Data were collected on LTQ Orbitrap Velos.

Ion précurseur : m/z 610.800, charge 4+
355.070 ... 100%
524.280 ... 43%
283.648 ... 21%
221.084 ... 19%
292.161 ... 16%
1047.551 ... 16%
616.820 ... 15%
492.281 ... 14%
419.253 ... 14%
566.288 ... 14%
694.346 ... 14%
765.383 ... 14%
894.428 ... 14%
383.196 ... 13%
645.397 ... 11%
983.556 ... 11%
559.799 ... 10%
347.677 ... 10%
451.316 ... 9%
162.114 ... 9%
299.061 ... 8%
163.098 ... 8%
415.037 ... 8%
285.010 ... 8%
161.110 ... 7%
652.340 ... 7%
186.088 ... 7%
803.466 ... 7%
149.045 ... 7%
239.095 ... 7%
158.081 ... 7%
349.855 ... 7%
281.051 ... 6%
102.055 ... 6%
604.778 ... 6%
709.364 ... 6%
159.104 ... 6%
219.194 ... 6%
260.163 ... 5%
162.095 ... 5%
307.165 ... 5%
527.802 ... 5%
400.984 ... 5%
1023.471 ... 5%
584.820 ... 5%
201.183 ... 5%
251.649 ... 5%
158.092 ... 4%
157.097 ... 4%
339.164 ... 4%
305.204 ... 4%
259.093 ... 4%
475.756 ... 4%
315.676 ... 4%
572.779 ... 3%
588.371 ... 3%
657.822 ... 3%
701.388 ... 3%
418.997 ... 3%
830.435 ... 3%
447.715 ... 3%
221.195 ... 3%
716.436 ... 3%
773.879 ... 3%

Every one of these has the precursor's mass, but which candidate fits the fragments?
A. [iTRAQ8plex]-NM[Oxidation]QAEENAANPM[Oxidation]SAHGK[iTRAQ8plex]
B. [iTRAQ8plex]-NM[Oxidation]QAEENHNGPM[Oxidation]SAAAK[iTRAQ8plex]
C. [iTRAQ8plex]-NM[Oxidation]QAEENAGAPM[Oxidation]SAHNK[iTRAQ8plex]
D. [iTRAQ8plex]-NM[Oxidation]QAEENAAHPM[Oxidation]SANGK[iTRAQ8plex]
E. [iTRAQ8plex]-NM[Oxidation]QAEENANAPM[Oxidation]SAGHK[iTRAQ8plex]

E - [iTRAQ8plex]-NM[Oxidation]QAEENANAPM[Oxidation]SAGHK[iTRAQ8plex]. The matched b and y ions number 18 for A, 10 for B, 11 for C, 11 for D and 20 for E.

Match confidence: 95%
Identified fragments: {"imm. E": 102.055, "y7(3+)": 349.855, "b1": 419.253, "y1": 451.316, "y6(2+)": 475.756, "y7-64(2+)": 492.281, "y7(2+)": 524.280, "y8-64(2+)": 527.802, "y8(2+)": 559.799, "b2": 566.288, "y9-64(2+)": 584.820, "y2": 588.371, "y9(2+)": 616.820, "y3": 645.397, "y10(2+)": 652.340, "b3": 694.346, "b4-64": 701.388, "y11(2+)": 709.364, "y4": 716.436, "b4": 765.383, "y12(2+)": 773.879, "y5": 803.466, "b5-64": 830.435, "b5": 894.428, "y7-64": 983.556, "b6": 1023.471, "y7": 1047.551}